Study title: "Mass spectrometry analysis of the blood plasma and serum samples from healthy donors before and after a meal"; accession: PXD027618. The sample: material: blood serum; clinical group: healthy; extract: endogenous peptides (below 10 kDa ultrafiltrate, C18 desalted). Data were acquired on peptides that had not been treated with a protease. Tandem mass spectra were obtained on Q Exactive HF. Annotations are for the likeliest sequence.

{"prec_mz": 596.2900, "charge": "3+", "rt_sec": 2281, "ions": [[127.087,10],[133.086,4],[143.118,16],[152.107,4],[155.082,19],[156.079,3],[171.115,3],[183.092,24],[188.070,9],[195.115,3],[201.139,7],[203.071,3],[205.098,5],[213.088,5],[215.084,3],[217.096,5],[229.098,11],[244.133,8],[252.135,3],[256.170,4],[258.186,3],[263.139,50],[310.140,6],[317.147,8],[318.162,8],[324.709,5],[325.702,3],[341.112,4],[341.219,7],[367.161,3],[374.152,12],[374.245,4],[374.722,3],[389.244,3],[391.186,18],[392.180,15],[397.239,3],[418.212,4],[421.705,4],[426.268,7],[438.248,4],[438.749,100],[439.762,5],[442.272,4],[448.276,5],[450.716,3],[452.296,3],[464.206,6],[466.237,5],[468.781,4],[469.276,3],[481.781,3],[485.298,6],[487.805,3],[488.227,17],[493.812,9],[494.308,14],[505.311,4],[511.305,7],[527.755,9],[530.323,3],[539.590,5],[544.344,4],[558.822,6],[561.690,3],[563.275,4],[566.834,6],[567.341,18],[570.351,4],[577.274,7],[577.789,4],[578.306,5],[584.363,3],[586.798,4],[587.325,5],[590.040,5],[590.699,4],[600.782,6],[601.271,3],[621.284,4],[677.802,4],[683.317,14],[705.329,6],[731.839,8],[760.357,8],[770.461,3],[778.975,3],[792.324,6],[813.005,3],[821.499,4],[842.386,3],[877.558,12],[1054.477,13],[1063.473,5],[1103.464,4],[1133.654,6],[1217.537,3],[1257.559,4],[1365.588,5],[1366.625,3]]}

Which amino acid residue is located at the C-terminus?
That is phenylalanine (F).

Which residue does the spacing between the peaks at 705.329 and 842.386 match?
The spacing comes out at 137.057. That corresponds to histidine (H), residue mass 137.059.

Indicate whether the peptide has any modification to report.
No modification to report.

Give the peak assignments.
- 263.139: y2 +PF
- 705.329: y6
- 842.386: y7 +H
- 421.705: y7^2
- 1054.477: y9 +PD
- 577.274: y10^2 +V
- 683.317: y12^2 +PD
- 731.839: y13^2 +P
- 760.357: y14^2 +G
- 539.590: y15^3 +P
- 171.115: b2 +GL
- 143.118: a2

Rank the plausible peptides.
GLPGPPDVPDHAAYHPF
Probability: 99%
Runners-up: none in contention